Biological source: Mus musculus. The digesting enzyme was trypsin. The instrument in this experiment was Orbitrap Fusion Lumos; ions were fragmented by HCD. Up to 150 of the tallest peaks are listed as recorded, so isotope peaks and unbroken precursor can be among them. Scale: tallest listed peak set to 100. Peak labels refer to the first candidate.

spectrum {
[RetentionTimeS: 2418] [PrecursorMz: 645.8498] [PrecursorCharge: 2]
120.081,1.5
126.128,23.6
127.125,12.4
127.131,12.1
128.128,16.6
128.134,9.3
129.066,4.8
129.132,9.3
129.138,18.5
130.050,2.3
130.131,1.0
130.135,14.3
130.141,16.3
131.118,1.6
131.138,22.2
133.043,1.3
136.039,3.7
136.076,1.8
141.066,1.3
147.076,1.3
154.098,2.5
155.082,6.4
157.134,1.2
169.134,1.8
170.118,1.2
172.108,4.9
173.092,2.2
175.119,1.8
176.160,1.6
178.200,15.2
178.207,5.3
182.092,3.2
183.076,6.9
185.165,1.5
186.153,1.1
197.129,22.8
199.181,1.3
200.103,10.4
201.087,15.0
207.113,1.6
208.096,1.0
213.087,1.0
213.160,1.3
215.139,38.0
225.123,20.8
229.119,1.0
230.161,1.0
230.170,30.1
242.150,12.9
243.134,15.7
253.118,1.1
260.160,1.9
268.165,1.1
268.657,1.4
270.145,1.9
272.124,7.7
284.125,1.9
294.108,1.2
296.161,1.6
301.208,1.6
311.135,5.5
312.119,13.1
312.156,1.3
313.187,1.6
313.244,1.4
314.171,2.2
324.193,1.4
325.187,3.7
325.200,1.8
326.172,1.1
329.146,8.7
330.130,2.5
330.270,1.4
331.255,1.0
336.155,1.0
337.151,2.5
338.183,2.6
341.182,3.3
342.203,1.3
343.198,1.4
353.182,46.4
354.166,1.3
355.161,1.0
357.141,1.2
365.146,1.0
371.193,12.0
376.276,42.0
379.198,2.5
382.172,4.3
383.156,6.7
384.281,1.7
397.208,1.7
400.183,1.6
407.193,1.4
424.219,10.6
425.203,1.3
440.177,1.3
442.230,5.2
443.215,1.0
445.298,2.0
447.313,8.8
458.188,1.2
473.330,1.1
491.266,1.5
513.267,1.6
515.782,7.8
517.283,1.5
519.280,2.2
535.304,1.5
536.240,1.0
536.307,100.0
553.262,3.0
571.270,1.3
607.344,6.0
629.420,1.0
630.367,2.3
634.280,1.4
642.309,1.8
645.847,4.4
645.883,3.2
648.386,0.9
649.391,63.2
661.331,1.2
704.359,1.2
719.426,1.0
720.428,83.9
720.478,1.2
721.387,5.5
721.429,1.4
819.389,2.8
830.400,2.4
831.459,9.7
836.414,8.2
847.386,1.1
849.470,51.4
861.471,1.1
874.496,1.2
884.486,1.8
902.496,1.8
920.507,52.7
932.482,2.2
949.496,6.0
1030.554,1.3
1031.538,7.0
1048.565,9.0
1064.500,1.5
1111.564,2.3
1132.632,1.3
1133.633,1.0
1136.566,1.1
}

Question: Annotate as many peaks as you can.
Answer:
126.128 tag reporter
127.125 tag reporter
127.131 tag reporter
128.128 tag reporter
128.134 tag reporter
129.132 tag reporter
129.138 tag reporter
130.131 tag reporter
130.135 tag reporter
130.141 tag reporter
131.138 tag reporter
133.043 Imm-C(cam)
172.108 internal QA-CO
173.092 internal AE-CO
183.076 internal AE-H2O
200.103 internal QA
201.087 internal AE
215.139 a2
225.123 b2-H2O
230.170 whole tag
242.150 internal LQ
243.134 b2
272.124 internal AEA
296.161 internal EAL-H2O
311.135 internal QAE-H2O
313.187 internal LQA
314.171 internal EAL
329.146 internal QAE
343.198 a3
353.182 b3-H2O
354.166 b3-NH3
371.193 b3
376.276 y1
400.183 internal QAEA
424.219 b4-H2O
425.203 b4-NH3
442.230 b4
515.782 y7-H2O²⁺
519.280 y2-NH3
536.307 y2
553.262 b5-H2O
571.270 b5
642.309 b6
645.847 p²⁺
649.391 y3
720.428 y4
721.429 y4 13C
831.459 y5-H2O
849.470 y5
902.496 y6-H2O
920.507 y6
1030.554 y7-H2O
1031.538 y7-NH3
1048.565 y7

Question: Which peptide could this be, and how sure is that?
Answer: {"ELQAEALC(cam)K(tmt)": "very high, 99%"}

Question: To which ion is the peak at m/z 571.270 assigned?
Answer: For m/z 571.270, the assignment is b5: the first 5 residues (ELQAE), charge 1+.

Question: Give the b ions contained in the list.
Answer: b2, b3, b4, b5 and b6.